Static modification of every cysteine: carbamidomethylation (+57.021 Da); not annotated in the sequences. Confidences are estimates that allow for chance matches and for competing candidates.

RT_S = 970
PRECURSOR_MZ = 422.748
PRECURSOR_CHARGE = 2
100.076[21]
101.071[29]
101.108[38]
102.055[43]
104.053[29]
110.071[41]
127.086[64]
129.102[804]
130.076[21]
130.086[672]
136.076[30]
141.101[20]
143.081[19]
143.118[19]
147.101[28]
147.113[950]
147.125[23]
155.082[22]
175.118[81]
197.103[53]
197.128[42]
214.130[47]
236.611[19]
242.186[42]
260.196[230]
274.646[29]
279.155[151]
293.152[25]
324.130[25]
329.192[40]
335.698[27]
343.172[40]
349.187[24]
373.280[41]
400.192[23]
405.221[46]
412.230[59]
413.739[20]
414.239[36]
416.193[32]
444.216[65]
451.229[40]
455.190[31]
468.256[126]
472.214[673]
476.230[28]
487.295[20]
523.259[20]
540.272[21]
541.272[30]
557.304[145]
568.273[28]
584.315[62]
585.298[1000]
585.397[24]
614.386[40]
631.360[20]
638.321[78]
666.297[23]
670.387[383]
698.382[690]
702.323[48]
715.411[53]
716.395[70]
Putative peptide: GREEILK [tentative]; or GREEIIK [tentative]
The I/L forms fit the peaks equally well.
Matched peaks (best match):
m/z 585.298: b5
m/z 147.113: y1
m/z 129.102: y1-H2O
m/z 698.382: b6
m/z 472.214: b4
m/z 130.086: y1-NH3
m/z 670.387: a6
m/z 260.196: y2
m/z 557.304: a5
m/z 444.216: a4
m/z 197.103: b2-NH3
m/z 214.130: b2
m/z 102.055: immonium E
m/z 242.186: y2-H2O
m/z 373.280: y3
m/z 343.172: b3
m/z 101.108: immonium K
m/z 455.190: b4-NH3
m/z 568.273: b5-NH3
m/z 293.152: b5(2+)
m/z 631.360: y5
m/z 413.739: precursor-H2O(2+)
m/z 236.611: b4(2+)

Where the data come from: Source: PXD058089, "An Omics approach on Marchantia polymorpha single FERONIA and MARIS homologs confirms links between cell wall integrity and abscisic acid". The material is from Marchantia polymorpha. Sample conditions: run type: fraction series; material: thallus with rhizoids; pooled conditions: Tak-1, Tak-2, Mpfer-1, Mpmri-1; extract: strong cation exchange fractionation; fraction: SCX fraction 8. Digestion was done with trypsin. Instrument: Q Exactive Plus; fragmentation: HCD.